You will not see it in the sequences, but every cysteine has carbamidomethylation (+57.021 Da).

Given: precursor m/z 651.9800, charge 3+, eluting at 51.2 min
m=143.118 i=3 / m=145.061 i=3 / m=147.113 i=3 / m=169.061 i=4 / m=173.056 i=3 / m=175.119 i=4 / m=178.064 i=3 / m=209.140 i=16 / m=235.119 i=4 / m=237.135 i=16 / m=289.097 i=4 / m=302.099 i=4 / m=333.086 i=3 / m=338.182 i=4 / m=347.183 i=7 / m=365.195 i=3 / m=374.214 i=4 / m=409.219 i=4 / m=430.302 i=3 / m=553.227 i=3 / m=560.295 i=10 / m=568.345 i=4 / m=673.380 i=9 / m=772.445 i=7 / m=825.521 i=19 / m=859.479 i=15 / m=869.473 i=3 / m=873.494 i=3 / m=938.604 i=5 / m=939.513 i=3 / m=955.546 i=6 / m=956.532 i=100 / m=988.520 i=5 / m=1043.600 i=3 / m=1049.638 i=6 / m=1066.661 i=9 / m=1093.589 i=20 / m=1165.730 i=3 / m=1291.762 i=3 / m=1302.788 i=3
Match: [Acetyl]-SGDCQATVHPSVLWAQR
How sure: almost certain
Modifications: acetylation on the N-terminus | Mass error: +1.0 ppm | Intensity explained: 71% | Bonds covered: 9 of 16 | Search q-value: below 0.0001 | Species: Schistosoma mansoni | Neutral mass: 1952.918 Da | Order not fixed by the main ion series: S1-D3, C4-V8, A15-Q16
Interpreted peaks: {"y1": 175.12, "y3": 374.21, "y4": 560.30, "y5": 673.38, "y6": 772.45, "y7": 859.48, "y8": 956.53, "y9": 1093.59, "b3": 302.10, "y8-NH3": 939.51, "b2-H2O": 169.06, "int GD-CO": 145.06, "int GD": 173.06, "int VH-CO": 209.14, "int HP": 235.12, "int VH": 237.14, "int CQ": 289.10, "int GDC": 333.09, "int TVH": 338.18, "int ATVH": 409.22}

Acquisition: The sample was prepared from Schistosoma mansoni. Recorded for this sample: material: esophageal fragment; time: adult, 45 days after mouse infection. Protein digestion was performed with trypsin.